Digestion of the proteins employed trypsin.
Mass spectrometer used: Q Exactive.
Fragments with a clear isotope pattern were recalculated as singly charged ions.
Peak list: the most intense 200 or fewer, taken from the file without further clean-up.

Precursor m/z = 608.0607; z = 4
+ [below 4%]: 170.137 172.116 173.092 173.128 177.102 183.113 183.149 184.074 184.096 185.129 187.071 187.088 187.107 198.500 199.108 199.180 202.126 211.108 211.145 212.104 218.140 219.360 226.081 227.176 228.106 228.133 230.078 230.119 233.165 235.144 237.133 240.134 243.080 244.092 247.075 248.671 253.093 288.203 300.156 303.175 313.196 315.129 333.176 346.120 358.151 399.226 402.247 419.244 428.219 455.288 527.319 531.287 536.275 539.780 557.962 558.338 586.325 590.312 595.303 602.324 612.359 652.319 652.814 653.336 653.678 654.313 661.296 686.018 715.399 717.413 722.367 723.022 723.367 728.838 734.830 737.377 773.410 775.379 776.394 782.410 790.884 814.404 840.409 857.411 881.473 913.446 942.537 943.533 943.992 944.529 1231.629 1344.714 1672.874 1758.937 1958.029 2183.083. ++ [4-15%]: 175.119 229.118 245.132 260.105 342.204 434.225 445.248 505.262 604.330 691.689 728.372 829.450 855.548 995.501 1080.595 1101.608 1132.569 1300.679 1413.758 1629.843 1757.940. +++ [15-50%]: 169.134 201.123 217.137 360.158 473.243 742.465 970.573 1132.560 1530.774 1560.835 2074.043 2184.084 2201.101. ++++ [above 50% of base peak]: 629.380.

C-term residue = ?
K, lysine.

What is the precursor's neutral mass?
Taking the proton mass 1.00728 off the m/z and then multiplying by 4 gives 2428.214 Da.

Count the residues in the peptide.
22 amino acid residues.

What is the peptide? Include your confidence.
#1 DLQDAEKVGELVHDYLVATGEK (very high)

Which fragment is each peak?
m/z 201.123: a2
m/z 202.126: a2 iso1
m/z 211.108: b2-H2O
m/z 229.118: b2
m/z 230.119: b2 iso1
m/z 300.156: internal-GEL
m/z 315.129: internal-QDA
m/z 333.176: y3
m/z 342.204: internal-ELV
m/z 399.226: internal-VGEL
m/z 434.225: y4
m/z 505.262: y5
m/z 586.325: y6-H2O
m/z 604.330: y6
m/z 691.689: y19+++
m/z 717.413: y7
m/z 728.372: y13-H2O++
m/z 737.377: y13++
m/z 775.379: b14++
m/z 913.446: b16++
m/z 943.992: y17++
m/z 995.501: y9
m/z 1132.560: y10
m/z 1231.629: y11
m/z 1344.714: y12
m/z 1530.774: y14
m/z 1629.843: y15
m/z 1757.940: y16
m/z 1758.937: y16 iso1
m/z 1958.029: y18
m/z 2183.083: y20-H2O
m/z 2184.084: y20-NH3
m/z 2201.101: y20

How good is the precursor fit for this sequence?
m/z (calc) = 608.0603; error = +0.6 ppm.